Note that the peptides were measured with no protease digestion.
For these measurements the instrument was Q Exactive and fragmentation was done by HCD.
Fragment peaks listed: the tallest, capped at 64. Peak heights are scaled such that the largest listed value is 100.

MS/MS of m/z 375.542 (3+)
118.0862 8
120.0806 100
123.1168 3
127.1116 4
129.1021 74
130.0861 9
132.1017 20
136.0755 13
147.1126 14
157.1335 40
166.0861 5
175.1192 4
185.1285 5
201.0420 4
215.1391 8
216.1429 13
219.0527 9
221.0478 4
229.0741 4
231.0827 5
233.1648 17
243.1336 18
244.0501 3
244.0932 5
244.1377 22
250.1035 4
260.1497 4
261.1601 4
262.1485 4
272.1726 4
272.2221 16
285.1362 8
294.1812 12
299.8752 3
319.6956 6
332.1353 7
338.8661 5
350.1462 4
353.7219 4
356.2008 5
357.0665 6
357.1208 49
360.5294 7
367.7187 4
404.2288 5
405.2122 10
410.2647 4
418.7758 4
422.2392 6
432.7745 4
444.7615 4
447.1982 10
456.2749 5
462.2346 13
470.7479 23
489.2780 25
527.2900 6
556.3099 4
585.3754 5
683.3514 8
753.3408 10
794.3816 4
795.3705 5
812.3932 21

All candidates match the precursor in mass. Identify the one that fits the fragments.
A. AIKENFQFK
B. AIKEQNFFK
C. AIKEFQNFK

Answer: A, AIKENFQFK.

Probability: 0.99
Ions assigned:
  120.0806 imm(F)
  129.1021 y1-H2O
  130.0861 y1-NH3
  147.1126 y1
  157.1335 a2
  185.1285 b2
  294.1812 y2
  404.2288 y3-H2O
  405.2122 y3-NH3
  422.2392 y3
  462.2346 y7-NH3 2+
  470.7479 y7 2+
  527.2900 y8 2+
  556.3099 b5
  683.3514 y5
  794.3816 y6-H2O
  795.3705 y6-NH3
  812.3932 y6